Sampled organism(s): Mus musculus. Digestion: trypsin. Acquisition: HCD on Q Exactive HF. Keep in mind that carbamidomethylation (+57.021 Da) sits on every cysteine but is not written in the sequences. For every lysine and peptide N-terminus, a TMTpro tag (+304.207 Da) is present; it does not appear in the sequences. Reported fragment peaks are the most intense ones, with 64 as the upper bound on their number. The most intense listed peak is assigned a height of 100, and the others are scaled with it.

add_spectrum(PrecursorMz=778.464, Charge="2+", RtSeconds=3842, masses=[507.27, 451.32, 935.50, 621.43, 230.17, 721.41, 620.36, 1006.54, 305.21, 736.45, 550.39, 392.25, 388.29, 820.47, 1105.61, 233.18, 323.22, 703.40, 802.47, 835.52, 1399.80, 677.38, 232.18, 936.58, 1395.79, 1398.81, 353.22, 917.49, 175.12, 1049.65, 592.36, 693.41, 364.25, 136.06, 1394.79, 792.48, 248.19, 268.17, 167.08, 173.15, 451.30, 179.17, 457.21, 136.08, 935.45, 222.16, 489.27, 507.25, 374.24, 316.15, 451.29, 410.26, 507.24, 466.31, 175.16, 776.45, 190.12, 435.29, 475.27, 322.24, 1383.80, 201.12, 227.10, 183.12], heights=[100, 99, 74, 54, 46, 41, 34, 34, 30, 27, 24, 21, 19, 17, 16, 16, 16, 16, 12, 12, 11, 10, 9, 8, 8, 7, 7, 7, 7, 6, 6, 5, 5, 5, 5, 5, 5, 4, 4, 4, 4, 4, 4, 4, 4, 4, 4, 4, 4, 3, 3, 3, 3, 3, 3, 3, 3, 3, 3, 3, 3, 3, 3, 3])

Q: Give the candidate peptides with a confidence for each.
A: SDLTVDAVK
Confidence in the match: very high, 99%

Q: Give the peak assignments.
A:
201.12,internal TV
305.21,tag ion
316.15,internal TVD
364.25,a1
392.25,b1
451.32,y1
489.27,b2-H2O
507.27,b2
550.39,y2
592.36,a3
620.36,b3
621.43,y3
693.41,a4
703.40,b4-H2O
721.41,b4
736.45,y4
792.48,a5
802.47,b5-H2O
820.47,b5
835.52,y5
917.49,b6-H2O
935.50,b6
936.58,y6
1006.54,b7
1049.65,y7
1105.61,b8

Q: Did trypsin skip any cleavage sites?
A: None.

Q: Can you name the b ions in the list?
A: b1, b2, b3, b4, b5, b6, b7 and b8.

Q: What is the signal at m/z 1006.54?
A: That's b7 at m/z 1006.54, in other words the first 7 residues (SDLTVDA), charge 1+.